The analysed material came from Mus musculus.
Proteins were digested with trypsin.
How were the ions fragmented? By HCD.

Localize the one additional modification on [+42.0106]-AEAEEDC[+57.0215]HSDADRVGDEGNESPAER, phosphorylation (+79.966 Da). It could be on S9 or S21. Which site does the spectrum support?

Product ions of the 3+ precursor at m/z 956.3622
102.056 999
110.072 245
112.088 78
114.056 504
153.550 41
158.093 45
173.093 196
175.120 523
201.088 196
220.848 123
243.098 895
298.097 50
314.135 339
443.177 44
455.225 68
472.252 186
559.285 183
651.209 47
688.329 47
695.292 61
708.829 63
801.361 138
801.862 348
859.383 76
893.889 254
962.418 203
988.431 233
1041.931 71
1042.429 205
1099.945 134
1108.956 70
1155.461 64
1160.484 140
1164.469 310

The observation of y5+ at 559.285, y9+ at 988.431 and y11+ at 1160.484 is consistent with S9 and inconsistent with S21. With the modification at S9, the peptide reads [+42.0106]-AEAEEDC[+57.0215]HS[+79.9663]DADRVGDEGNESPAER.

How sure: 0.99
Marked peaks: 102.056 -> imm. E | 110.072 -> imm. H | 112.088 -> imm. R-NH3 | 114.056 -> b1+ | 158.093 -> y1-NH3+ | 173.093 -> int(EA-CO) | 175.120 -> y1+ | 201.088 -> int(EA) | 243.098 -> b2+ | 298.097 -> int(C[+57.0215]H) | 314.135 -> b3+ | 443.177 -> b4+ | 455.225 -> y4-NH3+ | 472.252 -> y4+ | 559.285 -> y5+ | 688.329 -> y6+ | 801.361 -> y15++ | 859.383 -> y8+ | 988.431 -> y9+ | 1041.931 -> y19-H3PO4++ | 1160.484 -> y11+